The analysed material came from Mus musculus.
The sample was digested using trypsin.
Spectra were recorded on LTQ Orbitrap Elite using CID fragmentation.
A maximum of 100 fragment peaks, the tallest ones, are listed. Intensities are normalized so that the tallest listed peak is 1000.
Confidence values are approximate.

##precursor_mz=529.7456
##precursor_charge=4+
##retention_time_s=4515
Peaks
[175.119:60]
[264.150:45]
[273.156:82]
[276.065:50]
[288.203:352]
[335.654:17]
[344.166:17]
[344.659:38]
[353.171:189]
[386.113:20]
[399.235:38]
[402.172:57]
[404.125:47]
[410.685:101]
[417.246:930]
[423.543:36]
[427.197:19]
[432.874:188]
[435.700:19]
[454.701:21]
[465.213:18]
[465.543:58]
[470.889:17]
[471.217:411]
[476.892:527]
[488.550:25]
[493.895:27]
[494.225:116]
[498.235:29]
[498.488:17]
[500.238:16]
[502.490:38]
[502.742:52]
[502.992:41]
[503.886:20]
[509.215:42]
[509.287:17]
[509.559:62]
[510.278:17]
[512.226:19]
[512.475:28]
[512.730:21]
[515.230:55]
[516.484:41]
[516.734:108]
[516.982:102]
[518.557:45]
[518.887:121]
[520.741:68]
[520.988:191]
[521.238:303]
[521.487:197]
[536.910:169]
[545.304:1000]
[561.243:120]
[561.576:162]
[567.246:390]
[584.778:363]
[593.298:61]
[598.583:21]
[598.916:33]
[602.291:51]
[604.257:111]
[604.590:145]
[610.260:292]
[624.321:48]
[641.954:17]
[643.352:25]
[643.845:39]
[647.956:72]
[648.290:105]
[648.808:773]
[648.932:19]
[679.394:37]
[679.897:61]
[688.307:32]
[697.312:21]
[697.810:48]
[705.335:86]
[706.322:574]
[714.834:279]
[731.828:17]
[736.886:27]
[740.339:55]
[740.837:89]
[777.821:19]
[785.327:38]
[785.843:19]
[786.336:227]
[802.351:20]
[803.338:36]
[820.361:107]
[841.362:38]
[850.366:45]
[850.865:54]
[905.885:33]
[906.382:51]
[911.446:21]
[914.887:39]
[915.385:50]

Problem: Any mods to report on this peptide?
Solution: Yes, it bears carbamidomethylation on C12.

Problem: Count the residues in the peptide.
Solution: Length: 16 residues.

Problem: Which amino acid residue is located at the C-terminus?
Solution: It is arginine (R).

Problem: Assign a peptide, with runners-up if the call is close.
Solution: DNREQQHFLQDC[+57.0215]QELR, firm, 99%

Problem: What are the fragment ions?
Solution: 175.119 y1, 264.150 y4-H2O++, 273.156 y4++, 276.065 int. DC[+57.0215], 288.203 y2, 344.166 y5-H2O++, 344.659 y5-NH3++, 353.171 y5++, 399.235 y3-H2O, 402.172 y6-NH3++, 404.125 int. QDC[+57.0215], 410.685 y6++, 417.246 y3, 432.874 b10+++, 454.701 b7++, 471.217 b11+++, 545.304 y4, 567.246 b13+++, 584.778 b9++, 610.260 b14+++, 647.956 b15+++, 648.290 b15+++ isotope, 648.808 b10++, 688.307 y5-NH3, 697.312 b11-H2O++, 697.810 b11-NH3++, 705.335 y5, 706.322 b11++, 777.821 b12-NH3++, 786.336 b12++, 802.351 y6-H2O, 803.338 y6-NH3, 820.361 y6, 841.362 b13-H2O++, 850.366 b13++, 850.865 b13++ isotope, 905.885 b14-H2O++, 906.382 b14-NH3++, 914.887 b14++, 915.385 b14++ isotope

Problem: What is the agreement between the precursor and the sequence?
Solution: The mass error is -0.9 ppm, as the calculated m/z is 529.7461.

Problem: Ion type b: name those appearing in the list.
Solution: b7, b9, b10, b11, b12, b13, b14 and b15.

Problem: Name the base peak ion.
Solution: That's y4 at m/z 545.304, in other words the last 4 residues (QELR), charge 1+.

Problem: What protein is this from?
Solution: Spectrin beta chain (Sptbn2, Q68FG2), residues 1276 to 1291.